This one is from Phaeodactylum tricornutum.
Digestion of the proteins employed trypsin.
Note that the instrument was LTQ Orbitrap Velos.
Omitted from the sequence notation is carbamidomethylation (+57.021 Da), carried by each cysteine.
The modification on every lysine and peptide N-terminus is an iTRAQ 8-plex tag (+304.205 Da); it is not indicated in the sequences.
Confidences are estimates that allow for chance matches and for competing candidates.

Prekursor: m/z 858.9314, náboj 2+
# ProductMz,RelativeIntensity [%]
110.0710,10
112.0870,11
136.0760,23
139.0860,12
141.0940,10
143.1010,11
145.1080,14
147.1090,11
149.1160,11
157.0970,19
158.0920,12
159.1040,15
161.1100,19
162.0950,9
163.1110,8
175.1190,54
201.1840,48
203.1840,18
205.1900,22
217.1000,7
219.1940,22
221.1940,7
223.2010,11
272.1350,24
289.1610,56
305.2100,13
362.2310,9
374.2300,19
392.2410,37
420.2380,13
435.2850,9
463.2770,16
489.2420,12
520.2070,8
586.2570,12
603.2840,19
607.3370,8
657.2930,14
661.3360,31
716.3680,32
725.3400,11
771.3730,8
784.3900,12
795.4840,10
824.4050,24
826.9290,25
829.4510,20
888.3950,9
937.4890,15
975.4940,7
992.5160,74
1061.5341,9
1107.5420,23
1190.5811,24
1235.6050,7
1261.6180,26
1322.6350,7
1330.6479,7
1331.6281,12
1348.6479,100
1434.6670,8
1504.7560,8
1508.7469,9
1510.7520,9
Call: SAM(+15.99)DYILNAENR
Match confidence: confident, 99%
Alternative assignments: none found
Molecular formula: C65[13C]7H117N20[15N]O25S
Theoretical neutral mass: 1715.8455 Da
Precursor mass error: +1.6 ppm
Share of listed intensity explained: 49%
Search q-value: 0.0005
From protein: Glycoside hydrolase family 5 domain-containing protein (PHATRDRAFT_1372, B7GA46)
Residues: 464-475
Protein's organism: Phaeodactylum tricornutum
Measured neutral mass: 1715.848 Da
Stretches of unproven order: A9-E10
Annotation:
175.1190,y1
289.1610,y2
489.2420,y4
603.2840,y5
716.3680,y6
829.4510,y7
992.5160,y8
1107.5420,y9
392.2410,b1
463.2770,b2
725.3400,b4
158.0920,y1-NH3
272.1350,y2-NH3
586.2570,y5-NH3
975.4940,y8-NH3
1190.5811,y10-CH4SO
1261.6180,y11-CH4SO
824.4050,b5-CH4SO
937.4890,b6-CH4SO
435.2850,a2
826.9290,precursor-CH4SO++
112.0870,Imm-R-NH3
136.0760,Imm-Y
305.2100,intact tag